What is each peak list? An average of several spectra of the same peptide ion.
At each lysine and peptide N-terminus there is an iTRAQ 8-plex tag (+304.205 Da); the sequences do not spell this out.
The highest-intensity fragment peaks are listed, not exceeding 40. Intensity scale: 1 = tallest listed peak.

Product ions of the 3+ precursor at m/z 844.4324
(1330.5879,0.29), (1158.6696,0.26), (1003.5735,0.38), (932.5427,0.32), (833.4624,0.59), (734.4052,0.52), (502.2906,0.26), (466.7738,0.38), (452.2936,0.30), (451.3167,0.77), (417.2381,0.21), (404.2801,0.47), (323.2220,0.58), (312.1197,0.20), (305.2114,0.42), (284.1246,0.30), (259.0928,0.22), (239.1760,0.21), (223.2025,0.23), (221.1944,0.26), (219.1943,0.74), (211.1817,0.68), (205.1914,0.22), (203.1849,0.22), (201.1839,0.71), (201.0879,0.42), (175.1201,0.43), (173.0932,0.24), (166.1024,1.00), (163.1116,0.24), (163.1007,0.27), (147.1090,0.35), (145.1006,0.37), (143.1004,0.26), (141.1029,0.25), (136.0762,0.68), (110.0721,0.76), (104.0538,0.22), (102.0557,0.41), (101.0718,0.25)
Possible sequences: {"QSDVVVAVVGEAQGMAHEASSR": "fairly confident"}
Formula: C98[13C]7H175N32[15N]O37S | Theoretical neutral mass: 2530.2753 Da | Explained intensity: 31% | Bond coverage: 6 of 21 | Source protein: Periplasmic beta-glucosidase (bglX, P33363) | Taxon: Escherichia coli | Order not fixed by the main ion series: Q1-V4, G10-S21
Fragment annotation:
- 175.1201: y1 +R
- 1330.5879: y13
- 734.4052: b4
- 833.4624: b5 +V
- 932.5427: b6 +V
- 1003.5735: b7 +A
- 502.2906: b2-H2O
- 101.0718: Q immonium
- 102.0557: E immonium
- 104.0538: M immonium
- 110.0721: H immonium
- 305.2114: tag ion

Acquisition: The biological source of the sample is Escherichia coli. Fragmentation technique: HCD.